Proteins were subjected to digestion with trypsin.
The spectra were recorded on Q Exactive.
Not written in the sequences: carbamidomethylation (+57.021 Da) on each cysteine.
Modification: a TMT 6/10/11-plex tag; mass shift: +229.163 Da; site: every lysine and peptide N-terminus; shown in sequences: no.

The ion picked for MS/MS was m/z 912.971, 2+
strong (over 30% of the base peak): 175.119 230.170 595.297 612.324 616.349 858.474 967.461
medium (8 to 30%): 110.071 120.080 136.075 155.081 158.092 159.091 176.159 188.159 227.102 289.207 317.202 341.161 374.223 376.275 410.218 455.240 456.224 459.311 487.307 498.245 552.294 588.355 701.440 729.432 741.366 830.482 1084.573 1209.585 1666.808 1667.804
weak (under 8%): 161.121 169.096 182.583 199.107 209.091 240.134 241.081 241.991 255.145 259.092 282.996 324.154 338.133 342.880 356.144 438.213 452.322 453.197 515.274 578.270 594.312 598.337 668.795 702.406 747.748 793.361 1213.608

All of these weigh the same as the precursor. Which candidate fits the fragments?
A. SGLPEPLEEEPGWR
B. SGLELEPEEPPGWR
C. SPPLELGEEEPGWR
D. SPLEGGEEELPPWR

Final answer: B, SGLELEPEEPPGWR. Counting the matched b and y ions gives 5 for A, 14 for B, 3 for C and 2 for D.

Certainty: almost certain, 99%
Assigned peaks:
ion	m/z
internal PG	155.081
y1-NH3	158.092
imm W	159.091
y1	175.119
internal EP-CO	199.107
internal EP-H2O	209.091
internal EP	227.102
tag ion	230.170
internal EE-H2O	241.081
internal EE	259.092
a1	289.207
b1	317.202
internal EPP	324.154
internal EPE-H2O	338.133
internal PGW	341.161
internal EPE	356.144
b2	374.223
internal PPGW	438.213
internal PEEP	453.197
a3	459.311
b3	487.307
y4-NH3	498.245
y4	515.274
a4	588.355
y5-NH3	595.297
b4-H2O	598.337
y5	612.324
b4	616.349
a5	701.440
b5	729.432
y6	741.366
a6	830.482
b6	858.474
y8	967.461
b8	1084.573
y10	1209.585
b9	1213.608